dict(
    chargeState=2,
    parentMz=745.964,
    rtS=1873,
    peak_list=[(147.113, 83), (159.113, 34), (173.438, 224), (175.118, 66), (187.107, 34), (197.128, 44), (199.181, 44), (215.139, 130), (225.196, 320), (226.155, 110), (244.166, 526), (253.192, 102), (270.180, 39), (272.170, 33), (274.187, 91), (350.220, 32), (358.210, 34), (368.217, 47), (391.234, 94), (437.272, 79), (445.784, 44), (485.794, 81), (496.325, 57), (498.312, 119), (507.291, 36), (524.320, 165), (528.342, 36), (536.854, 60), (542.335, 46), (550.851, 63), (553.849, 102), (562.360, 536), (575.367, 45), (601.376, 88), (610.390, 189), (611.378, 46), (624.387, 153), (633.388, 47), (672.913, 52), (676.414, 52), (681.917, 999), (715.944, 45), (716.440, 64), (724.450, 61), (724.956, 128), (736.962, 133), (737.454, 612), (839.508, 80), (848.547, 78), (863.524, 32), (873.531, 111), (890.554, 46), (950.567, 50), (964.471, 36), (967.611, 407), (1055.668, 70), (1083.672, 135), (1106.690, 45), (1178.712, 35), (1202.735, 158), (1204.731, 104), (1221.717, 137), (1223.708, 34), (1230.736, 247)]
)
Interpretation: [Delta:H(2)C(2)]-LIDRPIRPLFPK (prob. 80%)
Peak identities: {"y1": 147.113, "y2": 244.166, "y3": 391.234, "y5": 601.376, "y8": 967.611, "y9 2+": 562.360, "y11 2+": 676.414, "b2": 253.192, "b3": 368.217, "b4": 524.320, "b7": 890.554, "b7 2+": 445.784, "b9 2+": 550.851, "b10 2+": 624.387, "b11 2+": 672.913, "y2-H2O": 226.155, "y9-NH3": 1106.690, "y9-NH3 2+": 553.849, "y10-NH3": 1221.717, "b4-NH3": 507.291, "b6-H2O": 716.440, "b7-NH3": 873.531, "b7-NH3 2+": 437.272, "b8-NH3 2+": 485.794, "b9-NH3": 1083.672, "b9-NH3 2+": 542.335, "b10-NH3": 1230.736, "a2": 225.196, "a4": 496.325, "p-H2O 2+": 736.962, "p-NH3 2+": 737.454, "internal PLF": 358.210, "internal PIRPLF": 724.450}

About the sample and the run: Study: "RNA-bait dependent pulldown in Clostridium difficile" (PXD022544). Organism(s): Clostridioides difficile 630. RNA-binding proteins of Clostridium difficile strain 630 were captured from cell lysate with biotinylated bait RNAs on streptavidin beads and identified by mass spectrometry. The digestion used trypsin. Peptides were fragmented with HCD and the spectra were recorded on Orbitrap Fusion.